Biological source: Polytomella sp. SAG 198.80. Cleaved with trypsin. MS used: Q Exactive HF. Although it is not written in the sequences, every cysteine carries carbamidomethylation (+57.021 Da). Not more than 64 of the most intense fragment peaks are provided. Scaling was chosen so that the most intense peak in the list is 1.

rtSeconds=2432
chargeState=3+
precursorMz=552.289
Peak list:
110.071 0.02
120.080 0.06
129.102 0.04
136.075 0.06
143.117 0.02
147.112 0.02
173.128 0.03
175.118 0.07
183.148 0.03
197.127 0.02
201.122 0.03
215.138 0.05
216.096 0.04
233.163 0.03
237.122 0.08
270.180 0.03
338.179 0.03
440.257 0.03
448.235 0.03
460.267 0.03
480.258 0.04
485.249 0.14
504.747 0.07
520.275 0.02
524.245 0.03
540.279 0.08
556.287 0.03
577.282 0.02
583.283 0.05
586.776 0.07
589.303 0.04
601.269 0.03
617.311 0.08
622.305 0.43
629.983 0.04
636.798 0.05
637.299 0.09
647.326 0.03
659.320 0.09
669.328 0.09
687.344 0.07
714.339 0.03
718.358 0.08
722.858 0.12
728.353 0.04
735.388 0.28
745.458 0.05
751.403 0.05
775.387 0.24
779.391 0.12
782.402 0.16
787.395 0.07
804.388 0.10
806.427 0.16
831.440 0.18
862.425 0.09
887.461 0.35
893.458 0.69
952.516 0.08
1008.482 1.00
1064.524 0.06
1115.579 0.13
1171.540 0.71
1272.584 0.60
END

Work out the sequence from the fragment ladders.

The precursor at m/z 552.289 with charge 3+ has a neutral mass of 1653.845 Da.

y series, read from the C-terminus, starting from water plus a proton (19.018):
y1 175.118: +156.100 = R
y2 338.179: +163.061 = Y
y3 485.249: +147.070 = F
y4 622.305: +137.056 = H
y5 735.388: +113.083 = L/I
y6 806.427: +71.039 = A
y7 893.458: +87.031 = S
y8 1008.482: +115.024 = D
y9 1171.540: +163.058 = Y
y10 1272.584: +101.044 = T
Taking the last y ion from MH+ leaves 382.27 = a stretch that the mass alone does not identify

The steps fix <382.27>TYDSALHFYR, where a mass stands for residues that they leave open. Mass does not tell L from I, so L stands for either.

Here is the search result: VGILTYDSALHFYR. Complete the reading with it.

382.27 Da is VGIL, whose residues add up to 382.258.
Calculated mass 1653.851 Da; observed 1653.845 Da.

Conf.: 0.99
Assigned peaks: 175.118 -> y1, 338.179 -> y2, 485.249 -> y3, 622.305 -> y4, 735.388 -> y5, 806.427 -> y6, 893.458 -> y7, 1008.482 -> y8, 504.747 -> y8^2+, 1171.540 -> y9, 1272.584 -> y10, 636.798 -> y10^2+, 270.180 -> b3, 718.358 -> y5-NH3, 129.102 -> a2, 197.127 -> int. LT-H2O, 215.138 -> int. LT, 110.071 -> imm H, 120.080 -> imm F, 136.075 -> imm Y